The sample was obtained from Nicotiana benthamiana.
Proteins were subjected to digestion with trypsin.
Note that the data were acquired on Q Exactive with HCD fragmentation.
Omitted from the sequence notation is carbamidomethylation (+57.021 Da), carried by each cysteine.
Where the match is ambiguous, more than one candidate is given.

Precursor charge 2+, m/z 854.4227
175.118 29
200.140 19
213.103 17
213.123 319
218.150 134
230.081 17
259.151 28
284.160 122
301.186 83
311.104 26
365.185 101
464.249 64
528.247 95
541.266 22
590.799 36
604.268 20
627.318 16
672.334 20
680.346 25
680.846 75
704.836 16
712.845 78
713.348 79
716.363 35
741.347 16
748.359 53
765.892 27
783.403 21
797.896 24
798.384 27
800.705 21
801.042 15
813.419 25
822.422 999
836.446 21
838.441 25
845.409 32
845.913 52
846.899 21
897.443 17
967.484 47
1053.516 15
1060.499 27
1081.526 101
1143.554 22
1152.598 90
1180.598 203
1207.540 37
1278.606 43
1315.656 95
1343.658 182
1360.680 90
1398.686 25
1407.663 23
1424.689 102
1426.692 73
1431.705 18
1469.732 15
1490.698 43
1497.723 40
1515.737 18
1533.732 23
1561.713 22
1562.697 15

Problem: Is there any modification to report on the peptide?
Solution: Yes. To report: acetylation on the N-terminus and oxidation on M13.

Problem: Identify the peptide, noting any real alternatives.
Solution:
1. (ac)-AVAPTAREENVYM(ox)AK | 99%

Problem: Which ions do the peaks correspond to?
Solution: 200.140 -> y2-H2O, 213.123 -> b2, 218.150 -> y2, 284.160 -> b3, 301.186 -> y3-CH4SO, 311.104 -> internal YM(ox), 365.185 -> y3, 464.249 -> b5-H2O, 528.247 -> y4, 541.266 -> b10++, 590.799 -> b11++, 627.318 -> y5, 672.334 -> b12++, 680.846 -> y12-CH4SO++, 712.845 -> y12++, 713.348 -> y12++ M+1, 716.363 -> y13-CH4SO++, 748.359 -> y13++, 797.896 -> y14++, 822.422 -> p-CH4SO++, 838.441 -> b8, 845.409 -> p-H2O++, 845.913 -> p-NH3++, 967.484 -> b9, 1081.526 -> b10, 1152.598 -> a11, 1180.598 -> b11, 1315.656 -> a12, 1343.658 -> b12, 1360.680 -> y12-CH4SO, 1407.663 -> y12-NH3, 1424.689 -> y12, 1426.692 -> b13-CH4SO, 1490.698 -> b13, 1497.723 -> b14-CH4SO